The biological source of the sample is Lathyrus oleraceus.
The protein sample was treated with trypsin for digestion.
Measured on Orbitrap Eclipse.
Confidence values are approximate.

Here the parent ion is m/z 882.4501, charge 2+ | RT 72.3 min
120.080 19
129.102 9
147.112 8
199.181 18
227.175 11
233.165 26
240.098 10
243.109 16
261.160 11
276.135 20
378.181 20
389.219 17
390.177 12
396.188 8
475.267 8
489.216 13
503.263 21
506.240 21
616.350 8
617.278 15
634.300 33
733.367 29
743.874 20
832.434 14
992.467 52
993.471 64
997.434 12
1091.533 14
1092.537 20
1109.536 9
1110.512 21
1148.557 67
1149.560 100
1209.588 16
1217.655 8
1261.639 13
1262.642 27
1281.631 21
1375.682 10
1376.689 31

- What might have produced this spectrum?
  IFQNLGVC[+57.0215]VVQQC[+57.0215]AK
Confidence: secure, 99%

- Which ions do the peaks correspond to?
  m/z 147.112: y1
m/z 378.181: y3
m/z 506.240: y4
m/z 634.300: y5
m/z 733.367: y6
m/z 832.434: y7
m/z 992.467: y8
m/z 1091.533: y9
m/z 1148.557: y10
m/z 1261.639: y11
m/z 1375.682: y12
m/z 261.160: b2
m/z 389.219: b3
m/z 503.263: b4
m/z 616.350: b5
m/z 129.102: y1-18
m/z 489.216: y4-17
m/z 617.278: y5-17
m/z 233.165: a2
m/z 475.267: a4
m/z 243.109: int(QN)
m/z 276.135: int(FQ)
m/z 390.177: int(FQN)
m/z 120.080: imm(F)
m/z 993.471: y8+i

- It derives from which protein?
  Fe-S cluster assembly factor HCF101, chloroplastic (KIW84_011032, A0A9D5BE76, Pisum sativum), residues 424 to 438.